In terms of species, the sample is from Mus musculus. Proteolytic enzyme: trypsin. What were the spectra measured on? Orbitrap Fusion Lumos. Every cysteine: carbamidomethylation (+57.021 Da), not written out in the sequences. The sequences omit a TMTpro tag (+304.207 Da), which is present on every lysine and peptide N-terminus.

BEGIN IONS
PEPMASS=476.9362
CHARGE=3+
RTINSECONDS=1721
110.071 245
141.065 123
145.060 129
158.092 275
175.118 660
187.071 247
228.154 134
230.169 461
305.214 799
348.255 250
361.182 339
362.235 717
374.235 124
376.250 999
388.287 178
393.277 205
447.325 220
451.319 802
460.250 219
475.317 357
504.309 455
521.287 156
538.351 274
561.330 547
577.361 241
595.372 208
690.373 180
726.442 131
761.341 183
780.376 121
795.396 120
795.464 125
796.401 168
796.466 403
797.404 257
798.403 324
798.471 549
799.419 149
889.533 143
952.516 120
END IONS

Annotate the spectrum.
451.319 y1 +K, 538.351 y2 +S, 595.372 y3 +G, 376.250 b1 +A, 504.309 b2 +Q, 561.330 b3 +G, 690.373 b4 +E, 577.361 y3-H2O, 348.255 a1, 305.214 cleaved tag

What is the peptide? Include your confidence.
AQGEGSGSK (very strong)

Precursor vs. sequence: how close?
Theoretical m/z = 476.9361, thus error = +0.2 ppm.

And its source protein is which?
E3 ubiquitin-protein ligase ZNF598 (Znf598, Q80YR4), residues 393 to 401.

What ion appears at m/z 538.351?
Identity of m/z 538.351: y2 - the last 2 residues (SK), charge 1+.